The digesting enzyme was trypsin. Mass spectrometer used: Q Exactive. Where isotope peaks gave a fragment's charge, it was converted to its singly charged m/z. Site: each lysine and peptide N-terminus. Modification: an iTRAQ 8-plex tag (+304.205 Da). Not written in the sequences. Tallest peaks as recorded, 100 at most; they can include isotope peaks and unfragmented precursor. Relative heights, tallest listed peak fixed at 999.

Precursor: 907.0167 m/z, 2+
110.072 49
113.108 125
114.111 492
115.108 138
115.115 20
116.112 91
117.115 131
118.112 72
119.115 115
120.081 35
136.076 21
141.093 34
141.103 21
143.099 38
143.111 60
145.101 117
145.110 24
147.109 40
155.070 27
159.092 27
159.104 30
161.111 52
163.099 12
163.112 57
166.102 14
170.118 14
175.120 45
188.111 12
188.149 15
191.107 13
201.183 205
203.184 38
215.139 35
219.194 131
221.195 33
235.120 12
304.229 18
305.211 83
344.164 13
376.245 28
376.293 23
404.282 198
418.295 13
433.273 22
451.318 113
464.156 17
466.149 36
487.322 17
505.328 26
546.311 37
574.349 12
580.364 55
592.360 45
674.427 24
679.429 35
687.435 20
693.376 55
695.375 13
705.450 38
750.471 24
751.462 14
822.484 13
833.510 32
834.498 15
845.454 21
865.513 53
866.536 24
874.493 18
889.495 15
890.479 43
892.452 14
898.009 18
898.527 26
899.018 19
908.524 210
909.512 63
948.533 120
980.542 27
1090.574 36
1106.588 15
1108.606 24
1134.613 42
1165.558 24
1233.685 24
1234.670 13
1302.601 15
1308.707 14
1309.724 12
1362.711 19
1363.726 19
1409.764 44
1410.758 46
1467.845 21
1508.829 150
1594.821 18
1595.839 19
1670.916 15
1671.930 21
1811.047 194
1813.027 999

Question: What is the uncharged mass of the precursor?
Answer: Neutral mass: 1812.019 Da; formula: (m/z − 1.00728) × 2.

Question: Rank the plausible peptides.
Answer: VTSIQDWVQ(deam)K
Match confidence: very high
Other candidates: none close

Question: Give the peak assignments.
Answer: 113.108 tag reporter, 114.111 tag reporter, 115.108 tag reporter, 115.115 tag reporter, 116.112 tag reporter, 117.115 tag reporter, 118.112 tag reporter, 119.115 tag reporter, 159.092 imm(W), 305.211 tag ion, 376.293 a1, 404.282 b1, 451.318 y1, 487.322 b2-H2O, 505.328 b2, 574.349 b3-H2O, 580.364 y2, 592.360 b3, 679.429 y3, 687.435 b4-H2O, 705.450 b4, 833.510 b5, 865.513 y4, 898.009 parent-H2O 2+, 948.533 b6, 980.542 y5, 1090.574 y6-H2O, 1108.606 y6, 1134.613 b7, 1233.685 b8, 1308.707 y8, 1362.711 b9, 1363.726 b9 isotope, 1409.764 y9, 1410.758 y9 isotope, 1813.027 parent

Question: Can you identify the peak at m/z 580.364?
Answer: m/z 580.364, ion y2, the last 2 residues (QK), charge 1+.

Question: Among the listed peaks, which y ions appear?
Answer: y1, y2, y3, y4, y5, y6, y8 and y9.

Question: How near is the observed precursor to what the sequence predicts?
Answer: Error -3.0 ppm vs. calculated m/z 907.0194.

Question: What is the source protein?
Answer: Haptoglobin (HP, P00738), residues 392 to 401.